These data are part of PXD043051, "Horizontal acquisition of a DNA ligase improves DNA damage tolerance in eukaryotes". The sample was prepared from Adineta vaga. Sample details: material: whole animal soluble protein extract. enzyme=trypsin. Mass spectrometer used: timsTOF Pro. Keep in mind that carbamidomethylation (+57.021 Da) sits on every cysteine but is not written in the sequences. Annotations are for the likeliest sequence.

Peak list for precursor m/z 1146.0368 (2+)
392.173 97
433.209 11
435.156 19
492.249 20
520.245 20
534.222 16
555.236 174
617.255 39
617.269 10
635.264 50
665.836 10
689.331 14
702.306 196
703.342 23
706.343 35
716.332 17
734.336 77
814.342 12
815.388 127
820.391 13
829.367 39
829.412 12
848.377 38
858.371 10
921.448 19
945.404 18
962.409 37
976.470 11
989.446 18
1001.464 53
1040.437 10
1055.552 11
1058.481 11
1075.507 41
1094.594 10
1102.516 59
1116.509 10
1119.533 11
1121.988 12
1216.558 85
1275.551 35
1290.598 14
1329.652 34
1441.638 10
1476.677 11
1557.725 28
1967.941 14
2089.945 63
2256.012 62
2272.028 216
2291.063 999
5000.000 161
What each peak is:
392.173 y3
555.236 y4
702.306 y5
815.388 y6
1001.464 y7
1102.516 y8
1216.558 y9
1329.652 y10
1557.725 y12
520.245 b5
635.264 b6
734.336 b7
848.377 b8
962.409 b9
1075.507 b10
1290.598 b12
1476.677 b13
820.391 y13-NH3^2+
617.255 b6-H2O
716.332 b7-H2O
945.404 b9-NH3
1058.481 b10-NH3
492.249 a5
706.343 a7
2291.063 precursor
433.209 internal IDGF
Top hit: SIDGFDVNNLNTWLFYGCR [0.99]
Mods: only the fixed ones
Molecular formula: C103H147N27O31S
Monoisotopic mass: 2290.0477 Da
Mass error: +4.9 ppm
Intensity explained: 73%
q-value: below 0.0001
Observed mass: 2290.059 Da
Residues the ladder does not order: S1-F5, G17-R19